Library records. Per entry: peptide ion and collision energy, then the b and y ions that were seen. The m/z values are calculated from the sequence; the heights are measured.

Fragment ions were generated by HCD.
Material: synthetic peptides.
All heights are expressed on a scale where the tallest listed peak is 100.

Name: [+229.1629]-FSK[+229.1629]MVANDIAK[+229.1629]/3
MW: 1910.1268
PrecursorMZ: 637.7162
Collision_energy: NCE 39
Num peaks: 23
376.28 65 y1
377.24 13 b1
411.27 16 b3++
447.31 49 y2
464.27 5 b2
476.79 46 b4++
526.32 32 b5++
560.40 41 y3
561.84 20 b6++
618.86 15 b7++
675.42 14 y4
676.38 100 b8++
724.44 8 y9++
732.92 10 b9++
767.96 16 y10++
768.44 22 b10++
789.47 10 y5
860.50 24 y6
952.57 7 b4
959.57 11 y7
1051.64 4 b5
1090.61 6 y8
1351.74 6 b8

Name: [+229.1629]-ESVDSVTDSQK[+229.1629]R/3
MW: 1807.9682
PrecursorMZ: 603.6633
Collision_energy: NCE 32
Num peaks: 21
175.12 12 y1
266.69 1 y2++
359.21 7 b1
374.24 100 y4++
431.75 2 y5++
446.24 4 b2
482.27 3 y6++
531.81 1 y7++
545.31 5 b3
575.32 70 y8++
632.84 6 y9++
660.34 52 b4
682.37 4 y10++
725.89 20 y11++
747.37 22 b5
817.94 27 b11++
846.44 14 b6
862.49 2 y5
963.54 5 y6
1062.52 48 b8
1264.67 2 y9

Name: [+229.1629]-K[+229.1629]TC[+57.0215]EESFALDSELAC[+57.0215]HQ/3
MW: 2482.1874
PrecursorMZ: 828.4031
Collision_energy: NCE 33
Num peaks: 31
147.08 21 y1
284.14 69 y2
294.22 4 b1++
424.76 5 b3++
444.17 35 y3
489.28 11 b4++
515.20 18 y4
553.80 31 b5++
587.43 6 b1
597.32 43 b6++
628.29 11 y5
670.85 48 b7++
688.48 2 b2
706.37 87 b8++
757.33 3 y6
762.91 40 b9++
820.42 100 b10++
844.36 14 y7
863.94 33 b11++
928.46 84 b12++
959.39 7 y8
977.55 4 b4
985.00 35 b13++
1020.52 25 b14++
1072.47 6 y9
1100.54 11 b15++
1106.59 4 b5
1143.51 6 y10
1193.62 3 b6
1340.69 3 b7
1411.73 3 b8

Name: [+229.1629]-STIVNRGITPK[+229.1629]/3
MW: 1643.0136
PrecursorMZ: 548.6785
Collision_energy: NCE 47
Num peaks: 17
237.17 15 y2++
317.20 32 b1
376.28 52 y1
418.25 55 b2
450.78 8 b6++
473.33 100 y2
479.29 6 b7++
531.33 65 b3
535.83 2 b8++
557.35 2 y8++
574.38 19 y3
586.35 3 b9++
630.40 32 b4
664.42 3 y10++
687.46 2 y4
744.45 36 b5
957.57 2 b7

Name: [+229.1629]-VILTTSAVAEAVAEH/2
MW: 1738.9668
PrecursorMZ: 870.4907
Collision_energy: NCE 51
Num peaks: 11
156.08 100 y1
285.12 6 y2
329.24 87 b1
356.16 4 y3
442.32 74 b2
555.41 59 b3
656.45 26 b4
757.50 13 b5
844.53 15 b6
915.57 11 b7
1014.64 2 b8

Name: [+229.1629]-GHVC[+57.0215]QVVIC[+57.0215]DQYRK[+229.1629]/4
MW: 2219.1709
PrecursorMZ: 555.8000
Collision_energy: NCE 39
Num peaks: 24
212.63 15 b2++
262.16 7 b3++
287.19 13 b1
342.18 25 b4++
348.22 1 y3++
376.28 24 y1
406.21 32 b5++
412.25 37 y4++
424.25 100 b2
455.74 9 b6++
469.77 4 y5++
505.28 2 b7++
523.32 37 b3
549.78 25 y6++
606.32 38 y7++
655.86 62 y8++
683.35 9 b4
705.39 30 y9++
769.42 12 y10++
811.41 4 b5
849.44 6 y11++
938.53 2 y5
1098.56 4 y6
1211.64 3 y7

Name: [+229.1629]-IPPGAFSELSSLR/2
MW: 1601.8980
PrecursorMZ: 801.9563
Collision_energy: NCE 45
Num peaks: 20
175.12 100 y1
288.20 19 y2
343.25 92 b1
375.24 16 y3
440.31 5 b2
462.27 24 y4
575.35 52 y5
582.31 2 y11++
594.38 11 b4
665.42 20 b5
704.39 15 y6
791.43 32 y7
812.49 2 b6
899.52 1 b7
938.49 20 y8
1009.53 12 y9
1028.56 2 b8
1066.55 38 y10
1163.61 28 y11
1260.66 28 y12